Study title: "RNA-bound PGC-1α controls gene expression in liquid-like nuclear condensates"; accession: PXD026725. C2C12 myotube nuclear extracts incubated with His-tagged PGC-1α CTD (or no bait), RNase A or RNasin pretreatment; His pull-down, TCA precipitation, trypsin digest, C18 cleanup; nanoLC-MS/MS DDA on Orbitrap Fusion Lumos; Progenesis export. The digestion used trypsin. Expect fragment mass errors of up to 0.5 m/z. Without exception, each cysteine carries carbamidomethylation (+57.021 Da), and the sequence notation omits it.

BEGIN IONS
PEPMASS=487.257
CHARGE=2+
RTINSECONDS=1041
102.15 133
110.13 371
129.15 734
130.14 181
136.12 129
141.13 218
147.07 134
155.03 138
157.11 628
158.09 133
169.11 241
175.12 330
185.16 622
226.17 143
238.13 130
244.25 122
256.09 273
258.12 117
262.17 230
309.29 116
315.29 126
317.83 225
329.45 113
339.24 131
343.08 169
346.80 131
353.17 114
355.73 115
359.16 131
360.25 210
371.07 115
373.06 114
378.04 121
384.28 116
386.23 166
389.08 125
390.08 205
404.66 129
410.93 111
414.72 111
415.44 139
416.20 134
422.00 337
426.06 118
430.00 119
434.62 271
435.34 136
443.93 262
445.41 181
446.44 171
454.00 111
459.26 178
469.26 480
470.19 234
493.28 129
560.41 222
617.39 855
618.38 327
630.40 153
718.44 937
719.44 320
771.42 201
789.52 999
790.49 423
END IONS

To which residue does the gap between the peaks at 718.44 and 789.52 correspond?
They sit 71.08 apart, and that matches alanine (A) (residue mass 71.04).

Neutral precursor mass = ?
972.499 Da, calculated as (m/z − 1.00728) × 2.

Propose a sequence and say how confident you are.
- SPATGTVQGR (firm, 99%)

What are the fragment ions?
- a2, 157.11
- y1, 175.12
- b2, 185.16
- b3-H2O, 238.13
- b3, 256.09
- y6 2+, 309.29
- b4-H2O, 339.24
- y3, 360.25
- y9 2+, 443.93
- y4, 459.26
- y5, 560.41
- y6, 617.39
- y6 isotope, 618.38
- y7, 718.44
- y7 isotope, 719.44
- y8-H2O or a9, 771.42
- y8, 789.52
- y8 isotope, 790.49

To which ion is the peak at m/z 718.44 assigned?
At m/z 718.44 the ion is y7, which denotes the last 7 residues (TGTVQGR), charge 1+.